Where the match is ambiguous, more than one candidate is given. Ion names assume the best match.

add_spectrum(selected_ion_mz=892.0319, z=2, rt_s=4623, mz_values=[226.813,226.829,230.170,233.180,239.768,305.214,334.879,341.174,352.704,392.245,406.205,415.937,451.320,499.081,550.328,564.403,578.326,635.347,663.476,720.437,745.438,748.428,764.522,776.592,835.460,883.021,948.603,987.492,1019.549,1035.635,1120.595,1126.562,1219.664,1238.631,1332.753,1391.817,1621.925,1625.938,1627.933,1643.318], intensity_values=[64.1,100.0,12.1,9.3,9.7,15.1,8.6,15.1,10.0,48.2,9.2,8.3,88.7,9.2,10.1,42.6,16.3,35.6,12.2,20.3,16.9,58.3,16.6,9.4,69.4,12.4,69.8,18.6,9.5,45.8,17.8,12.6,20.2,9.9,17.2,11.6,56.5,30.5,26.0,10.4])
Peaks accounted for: 305.21 (whole tag); 392.25 (b1+); 451.32 (y1+); 550.33 (a2+); 564.40 (y2+); 578.33 (b2+); 635.35 (b3+); 663.48 (y3+); 720.44 (a4+); 748.43 (b4+); 764.52 (y4+); 835.46 (b5+); 883.02 (p-H2O++); 948.60 (y6+); 1019.55 (b7+); 1035.64 (y7+); 1120.60 (b8+); 1219.66 (b9+); 1332.75 (b10+); 1391.82 (y10+)
Interpretation: [TMTpro]-SWGLSPSTVIK[TMTpro] (prob. 99%)
Molecular formula: C70[13C]14H137N15[15N]4O22
Explained intensity: 59%
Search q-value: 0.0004
Protein's organism: Bdellovibrio bacteriovorus
Precursor neutral mass: 1782.049 Da
Order taken from the database: P6-S7

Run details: The sample derives from Bdellovibrio bacteriovorus HD100. Protease: trypsin. Instrument = Orbitrap Fusion Lumos.